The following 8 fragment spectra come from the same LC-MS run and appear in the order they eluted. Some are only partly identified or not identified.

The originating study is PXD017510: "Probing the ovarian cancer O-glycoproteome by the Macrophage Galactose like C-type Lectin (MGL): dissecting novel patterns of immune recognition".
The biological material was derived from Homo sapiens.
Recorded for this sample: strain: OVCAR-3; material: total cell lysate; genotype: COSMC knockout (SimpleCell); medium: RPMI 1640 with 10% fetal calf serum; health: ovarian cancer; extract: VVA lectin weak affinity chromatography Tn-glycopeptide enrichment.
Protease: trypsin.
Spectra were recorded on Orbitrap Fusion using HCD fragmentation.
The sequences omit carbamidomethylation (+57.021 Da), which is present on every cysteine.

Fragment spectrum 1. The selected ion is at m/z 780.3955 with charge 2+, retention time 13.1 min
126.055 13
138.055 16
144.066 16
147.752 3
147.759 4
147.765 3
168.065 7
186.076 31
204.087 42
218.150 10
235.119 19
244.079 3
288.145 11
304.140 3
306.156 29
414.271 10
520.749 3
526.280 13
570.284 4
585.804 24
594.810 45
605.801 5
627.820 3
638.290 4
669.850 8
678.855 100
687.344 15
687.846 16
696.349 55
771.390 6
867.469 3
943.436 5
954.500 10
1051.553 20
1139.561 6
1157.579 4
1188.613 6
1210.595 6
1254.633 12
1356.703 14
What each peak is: nothing assigned
Match: unidentified

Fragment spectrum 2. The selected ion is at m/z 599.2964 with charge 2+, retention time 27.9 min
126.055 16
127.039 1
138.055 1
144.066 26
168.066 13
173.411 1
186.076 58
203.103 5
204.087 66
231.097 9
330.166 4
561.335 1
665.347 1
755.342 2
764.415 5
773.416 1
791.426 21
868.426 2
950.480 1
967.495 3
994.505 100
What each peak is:
y3+ +S(+203.08)S(+203.08)R	755.342
y4+ +I	868.426
y5+ +V	967.495
b2+ +TE	231.097
b3+ +V	330.166
a2+	203.103
Match: TEVIS(+203.08)S(+203.08)R (prob. 0.40); something else (prob. 0.60)

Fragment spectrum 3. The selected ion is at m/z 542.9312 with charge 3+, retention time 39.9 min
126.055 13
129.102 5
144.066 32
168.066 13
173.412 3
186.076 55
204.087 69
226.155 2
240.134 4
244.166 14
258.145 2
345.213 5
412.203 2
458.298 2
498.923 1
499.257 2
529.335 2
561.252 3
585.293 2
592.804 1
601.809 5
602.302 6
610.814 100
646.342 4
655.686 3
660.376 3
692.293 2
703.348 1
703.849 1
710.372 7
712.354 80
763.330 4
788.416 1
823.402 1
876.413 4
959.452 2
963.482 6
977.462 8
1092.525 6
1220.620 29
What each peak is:
y2+ +PK	244.166
y3+ +T	345.213
y4+ +I	458.298
y5+ +A	529.335
y6+ +M	660.376
b2+ +KE	258.145
y1-H2O+	129.102
y2-H2O+	226.155
b2-H2O+	240.134
Match: KES(+203.08)T(+203.08)DMAITPK (prob. 0.40); something else (prob. 0.60)

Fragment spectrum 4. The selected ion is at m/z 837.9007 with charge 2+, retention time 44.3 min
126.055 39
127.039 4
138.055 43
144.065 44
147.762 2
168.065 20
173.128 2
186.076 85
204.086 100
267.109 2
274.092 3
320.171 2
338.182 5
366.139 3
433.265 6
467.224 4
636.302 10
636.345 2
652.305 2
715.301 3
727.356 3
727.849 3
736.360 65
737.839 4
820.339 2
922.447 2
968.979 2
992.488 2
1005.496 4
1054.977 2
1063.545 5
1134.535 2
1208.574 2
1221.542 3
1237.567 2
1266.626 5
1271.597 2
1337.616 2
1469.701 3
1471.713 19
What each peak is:
y7+	922.447
y10+ +NAT	1208.574
y11+ +E	1337.616
y12++ +H	737.839
b3+ +SIH	338.182
b4+ +E	467.224
b6+ +NA	652.305
b3-H2O+	320.171
a2+	173.128
Match: SIHENATGDLAT(+203.08)SR (prob. 0.20); SIHENATGDLATS(+203.08)R (prob. 0.15); something else (prob. 0.65)

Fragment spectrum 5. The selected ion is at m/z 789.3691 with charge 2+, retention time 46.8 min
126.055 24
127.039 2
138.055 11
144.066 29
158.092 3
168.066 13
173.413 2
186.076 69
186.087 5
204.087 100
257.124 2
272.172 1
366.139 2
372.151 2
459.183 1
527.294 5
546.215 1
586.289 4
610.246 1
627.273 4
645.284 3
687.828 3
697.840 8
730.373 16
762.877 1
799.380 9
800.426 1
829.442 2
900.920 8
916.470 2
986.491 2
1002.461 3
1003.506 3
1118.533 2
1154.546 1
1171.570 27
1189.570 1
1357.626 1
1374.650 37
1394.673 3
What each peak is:
y2+ +PR	272.172
y5+ +PS(+203.08)A	730.373
y6+ +V	829.442
y7+ +S	916.470
b2+ +NA	186.087
b3+ +A	257.124
b4+ +D	372.151
y10-H2O+	1374.650
y10-H2O++	687.828
a2+	158.092
Match: NAADS(+203.08)SVPS(+203.08)APR (prob. 0.50); NAADSS(+203.08)VPS(+203.08)APR (prob. 0.15); N(+203.08)AADSSVPS(+203.08)APR (prob. 0.15); something else (prob. 0.20)

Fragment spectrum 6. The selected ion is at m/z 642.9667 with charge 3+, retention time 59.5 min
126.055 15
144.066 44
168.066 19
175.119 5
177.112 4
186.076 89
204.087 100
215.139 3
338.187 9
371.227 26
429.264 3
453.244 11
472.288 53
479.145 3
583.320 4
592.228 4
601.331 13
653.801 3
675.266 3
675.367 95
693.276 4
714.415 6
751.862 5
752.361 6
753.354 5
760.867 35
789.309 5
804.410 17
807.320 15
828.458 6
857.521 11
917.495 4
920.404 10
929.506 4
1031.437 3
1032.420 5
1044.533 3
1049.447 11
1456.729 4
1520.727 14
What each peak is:
y1+ +R	175.119
y4+ +PVT(+203.08)	675.367
y4++	338.187
y5+ +E	804.410
y6+ +L	917.495
b2+ +IT	215.139
b5+ +DM(+15.99)D	592.228
b6+ +T	693.276
b6-H2O+	675.266
TDM(+15.99)D internal	479.145
Match: ITDM(+15.99)DTN(+203.08)LEPVT(+203.08)R (prob. 0.80); something else (prob. 0.20)

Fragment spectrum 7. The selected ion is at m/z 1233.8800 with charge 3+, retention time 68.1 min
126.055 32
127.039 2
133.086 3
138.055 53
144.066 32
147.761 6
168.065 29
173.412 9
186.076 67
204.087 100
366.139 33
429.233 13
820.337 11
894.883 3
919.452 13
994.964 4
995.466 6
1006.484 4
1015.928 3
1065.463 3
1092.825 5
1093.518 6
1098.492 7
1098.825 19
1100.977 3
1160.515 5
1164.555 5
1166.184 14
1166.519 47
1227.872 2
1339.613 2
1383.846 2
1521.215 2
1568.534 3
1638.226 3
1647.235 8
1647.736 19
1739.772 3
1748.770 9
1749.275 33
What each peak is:
y8+	919.452
y9+ +S	1006.484
y10+ +S	1093.518
y11+ +A	1164.555
y19++	994.964
b7+	820.337
p-H2O+++	1227.872
y19++ M+1	995.466
Match: EFHHGPDPT(+203.08)DT(+203.08)APGEQAQDVASSPPESSFQK (prob. 0.35); something else (prob. 0.65)

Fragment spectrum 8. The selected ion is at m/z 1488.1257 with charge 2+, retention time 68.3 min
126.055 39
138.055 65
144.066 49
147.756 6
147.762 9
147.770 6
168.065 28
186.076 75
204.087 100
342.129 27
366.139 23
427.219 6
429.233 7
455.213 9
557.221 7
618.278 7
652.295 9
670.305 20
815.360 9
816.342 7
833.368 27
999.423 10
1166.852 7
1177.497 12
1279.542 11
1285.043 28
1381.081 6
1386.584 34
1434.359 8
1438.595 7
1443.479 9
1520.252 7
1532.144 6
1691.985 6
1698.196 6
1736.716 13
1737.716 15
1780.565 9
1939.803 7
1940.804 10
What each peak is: nothing assigned
Match: unidentified